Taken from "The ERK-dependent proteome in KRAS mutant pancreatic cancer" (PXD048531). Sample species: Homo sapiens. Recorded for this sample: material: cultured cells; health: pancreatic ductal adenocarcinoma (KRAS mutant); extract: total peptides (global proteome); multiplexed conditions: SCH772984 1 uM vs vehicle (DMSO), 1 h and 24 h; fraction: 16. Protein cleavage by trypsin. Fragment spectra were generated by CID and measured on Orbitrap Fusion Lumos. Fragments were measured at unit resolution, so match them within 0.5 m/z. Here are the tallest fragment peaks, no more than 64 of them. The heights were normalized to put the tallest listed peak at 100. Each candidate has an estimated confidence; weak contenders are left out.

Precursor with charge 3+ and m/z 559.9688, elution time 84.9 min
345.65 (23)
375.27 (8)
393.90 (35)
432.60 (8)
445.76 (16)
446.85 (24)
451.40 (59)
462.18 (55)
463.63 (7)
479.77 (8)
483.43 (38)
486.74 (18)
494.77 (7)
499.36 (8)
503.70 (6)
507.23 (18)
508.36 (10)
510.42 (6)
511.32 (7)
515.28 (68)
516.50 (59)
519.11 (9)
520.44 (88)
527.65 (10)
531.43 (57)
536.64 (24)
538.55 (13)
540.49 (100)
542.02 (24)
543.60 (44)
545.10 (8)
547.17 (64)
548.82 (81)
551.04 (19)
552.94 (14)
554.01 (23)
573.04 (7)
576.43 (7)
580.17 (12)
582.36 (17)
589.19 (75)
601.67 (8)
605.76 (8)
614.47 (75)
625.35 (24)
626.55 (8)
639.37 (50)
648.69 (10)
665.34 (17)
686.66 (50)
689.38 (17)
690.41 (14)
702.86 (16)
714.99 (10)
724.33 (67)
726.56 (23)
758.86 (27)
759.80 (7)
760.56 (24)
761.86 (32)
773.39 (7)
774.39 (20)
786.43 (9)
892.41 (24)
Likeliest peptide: [TMTpro]-TAGDGWFGMK[TMTpro] (0.99)
Modifications: a TMTpro tag on the N-terminus and a TMTpro tag on K10
Molecular formula: C64[13C]14H118N14[15N]4O20S
Share of listed intensity explained: 34%
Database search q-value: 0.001
Fragment assignments: y(4)++ (393.90), b(6)++ (446.85), y(1) (451.40), y(5)++ (486.74), b(7)-H2O++ (511.32), y(6)++ (515.28), b(7)++ (520.44), b(8)++ (548.82), prec-H2O+++ (554.01), y(7)++ (573.04), y(2) (582.36), y(8)++ (601.67), b(9)++ (614.47), y(3) (639.37), y(4) (786.43), b(6) (892.41)